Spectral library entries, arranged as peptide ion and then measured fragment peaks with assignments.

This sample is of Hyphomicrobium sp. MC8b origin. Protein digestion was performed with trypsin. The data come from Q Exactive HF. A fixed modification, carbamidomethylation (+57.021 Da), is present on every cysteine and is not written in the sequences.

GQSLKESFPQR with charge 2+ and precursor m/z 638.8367
BEGIN PEAKS
'107.585': 3
'129.065': 12
'129.102': 85
'141.065': 12
'141.102': 4
'152.033': 10
'158.092': 10 [a2+]
'169.061': 34 [b2-NH3+]
'173.128': 15
'175.119': 35 [y1+]
'186.087': 76 [b2+]
'186.124': 21
'214.037': 5
'226.118': 16 [internal-PQ]
'238.081': 12
'240.133': 3
'242.186': 10 [internal-LK]
'255.108': 51 [b3-H2O+]
'256.092': 15 [b3-NH3+]
'273.119': 54 [b3+]
'303.175': 3 [y2+]
'323.170': 4
'340.195': 10
'341.178': 3
'347.228': 4
'358.208': 5
'366.176': 4
'368.189': 4 [b4-H2O+]
'383.204': 32 [y3-NH3+]
'384.199': 4
'400.229': 37 [y3+]
'437.725': 6 [y7-NH3++]
'446.235': 13 [y7++]
'530.268': 4 [y4-NH3+]
'546.289': 4 [y9++]
'547.295': 17 [y4+]
'559.307': 14
'629.828': 4 [parent-H2O++]
'634.332': 70 [y5+]
'643.350': 3 [b6+]
'745.357': 13 [y6-H2O+]
'763.372': 100 [y6+]
'874.452': 6 [y7-NH3+]
'891.466': 84 [y7+]
'1004.548': 27 [y8+]
'1091.583': 38 [y9+]
END PEAKS
Chance of being right: 99%

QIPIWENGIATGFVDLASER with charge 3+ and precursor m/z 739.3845
BEGIN PEAKS
'155.081': 7
'158.092': 8 [y1-NH3+]
'159.092': 26 [imm. W]
'169.133': 13
'172.071': 10 [internal-NG]
'175.119': 44 [y1+]
'177.102': 11 [internal-GF-CO]
'183.149': 39 [internal-IP-CO]
'196.144': 20
'197.129': 41
'201.123': 7
'205.097': 8 [internal-GF]
'211.144': 21 [internal-IP]
'212.102': 8
'214.155': 96 [a2+]
'217.082': 4 [internal-SE]
'219.149': 8
'224.139': 15 [b2-H2O+]
'242.150': 33 [b2+]
'285.155': 7 [internal-NGI]
'299.102': 4
'304.162': 9 [y2+]
'306.144': 9 [internal-TGF]
'310.156': 7
'316.128': 10 [internal-WE]
'322.176': 6 [b3-NH3+]
'349.177': 7
'369.177': 6
'374.167': 11 [y3-NH3+]
'391.193': 31 [y3+]
'397.224': 18 [internal-PIW]
'434.276': 9 [b4-H2O+]
'435.265': 6 [b4-NH3+]
'460.735': 6
'462.231': 44 [y4+]
'487.192': 6 [internal-WENG]
'511.251': 5
'526.267': 27 [internal-PIWE]
'555.257': 9
'575.315': 100 [y5+]
'621.345': 8 [b5-NH3+]
'638.361': 4 [b5+]
'640.305': 11
'652.310': 6
'669.338': 6
'673.315': 6 [y6-NH3+]
'680.306': 13
'690.342': 89 [y6+]
'697.330': 24 [internal-PIWENG]
'765.394': 9
'775.407': 8
'782.416': 6
'789.410': 65 [y7+]
'810.420': 16
'920.470': 15 [b8-H2O+]
'921.453': 26 [b8-NH3+]
'936.481': 39 [y8+]
'938.476': 28 [b8+]
'993.501': 78 [y9+]
'1033.544': 4 [b9-H2O+]
'1094.550': 56 [y10+]
'1147.580': 20 [y11-H2O+]
'1165.586': 77 [y11+]
'1335.692': 6 [y13+]
END PEAKS
Chance of being right: 99%

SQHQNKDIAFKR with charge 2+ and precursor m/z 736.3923
BEGIN PEAKS
'105.066': 14
'110.072': 100 [imm. H]
'129.102': 17
'142.605': 14
'155.092': 14
'175.119': 65 [y1+]
'212.455': 56
'266.125': 24 [internal-QH]
'305.138': 13
'335.145': 40 [b3-H2O+]
'353.157': 43 [b3+]
'521.319': 17 [y4+]
'551.809': 14 [y9-NH3++]
'611.823': 17
'628.847': 53 [y10++]
'634.400': 81 [y5+]
'728.392': 13
'749.434': 40 [y6+]
'877.516': 24 [y7+]
'991.557': 61 [y8+]
'1102.599': 23 [y9-NH3+]
'1119.619': 54 [y9+]
'1256.689': 18 [y10+]
END PEAKS
Chance of being right: 99%

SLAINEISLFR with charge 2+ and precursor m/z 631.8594
BEGIN PEAKS
'101.071': 3
'104.053': 2
'110.071': 14
'120.081': 21 [imm. F]
'128.107': 3
'129.102': 11
'130.065': 2
'130.085': 2
'136.075': 7
'147.112': 3
'157.134': 22 [internal-LA-CO]
'158.092': 4 [y1-NH3+]
'159.091': 4
'171.113': 2
'173.128': 100 [a2+]
'175.119': 24 [y1+]
'183.112': 2 [b2-H2O+]
'185.128': 7 [internal-LA]
'187.144': 2
'201.123': 85 [b2+]
'213.087': 3
'215.140': 2 [internal-EI-CO]
'226.083': 2 [internal-NE-H2O]
'228.134': 2 [internal-IN]
'243.133': 3 [internal-EI]
'244.093': 12 [internal-NE]
'244.164': 2 [a3+]
'254.150': 2 [b3-H2O+]
'272.161': 40 [b3+]
'299.170': 2 [internal-AIN]
'305.106': 7
'310.139': 4
'322.186': 6 [y2+]
'326.168': 9
'357.176': 8 [internal-INE]
'411.193': 2
'424.694': 8
'426.197': 6
'428.211': 3 [internal-AINE]
'483.234': 3
'522.307': 21 [y4+]
'531.270': 2
'615.269': 2
'635.387': 30 [y5+]
'764.428': 13 [y6+]
'861.443': 10 [y7-NH3+]
'878.472': 62 [y7+]
'991.555': 24 [y8+]
'1062.592': 30 [y9+]
END PEAKS
Chance of being right: 99%

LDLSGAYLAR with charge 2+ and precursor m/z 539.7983
BEGIN PEAKS
'84.045': 8
'84.081': 18
'86.097': 100 [imm. L/I]
'101.071': 6 [internal-GA-CO]
'102.055': 6
'110.071': 11
'112.088': 6 [imm. R-NH3]
'120.081': 19
'129.067': 3 [internal-GA]
'129.102': 21
'129.112': 2 [imm. R]
'130.066': 6
'130.087': 3
'136.075': 19 [imm. Y]
'141.066': 2
'141.102': 3
'143.118': 3
'145.097': 6
'147.113': 8
'157.133': 3
'158.093': 7 [y1-NH3+]
'159.092': 3
'159.113': 2
'169.097': 3
'173.129': 9
'175.119': 21 [y1+]
'183.113': 9
'201.123': 18 [a2+]
'215.138': 3
'217.136': 3
'219.113': 2
'229.117': 13 [b2+]
'246.158': 2 [y2+]
'299.062': 2
'300.062': 3
'301.061': 8
'359.242': 3 [y3+]
'470.277': 3
'616.340': 2
'650.359': 14 [y6+]
'737.394': 21 [y7+]
'850.478': 12 [y8+]
'965.504': 6 [y9+]
END PEAKS
Chance of being right: 99%

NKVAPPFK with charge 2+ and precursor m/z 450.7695
BEGIN PEAKS
'70.029': 4
'70.066': 44 [imm. P]
'72.081': 43 [imm. V]
'84.081': 58 [imm. K-NH3]
'86.097': 27
'87.056': 11 [a1+]
'88.040': 12
'101.107': 3 [imm. K]
'115.087': 4
'120.081': 4 [imm. F]
'129.102': 100 [y1-H2O+]
'129.113': 5
'130.086': 29 [y1-NH3+]
'141.102': 13
'143.118': 63
'147.112': 33 [y1+]
'157.133': 9
'169.097': 12
'171.113': 43
'175.119': 8
'183.150': 4
'184.108': 20
'185.128': 10
'195.113': 4
'198.123': 8 [b4-H2O++]
'209.092': 49
'213.839': 7
'217.134': 3
'218.149': 9
'225.135': 4 [b2-H2O+]
'226.119': 27 [b2-NH3+]
'229.120': 3
'232.141': 8
'238.154': 9
'242.151': 16
'243.146': 16 [b2+]
'245.127': 4
'256.165': 13
'266.150': 4 [internal-APP]
'272.135': 4
'294.181': 11 [y2+]
'307.175': 10
'309.192': 8
'314.180': 3
'324.203': 5 [b3-H2O+]
'325.186': 4 [b3-NH3+]
'342.214': 11 [b3+]
'360.191': 22
'391.233': 29 [y3+]
'398.735': 5
'403.204': 3
'413.250': 12 [b4+]
'460.274': 4
'470.275': 9 [y4-H2O+]
'474.242': 16
'488.210': 4
'488.286': 85 [y4+]
'510.299': 9 [b5+]
'541.315': 3
'559.325': 21 [y5+]
'587.325': 10
'588.321': 4
'658.375': 17
'729.403': 18
END PEAKS
Chance of being right: 99%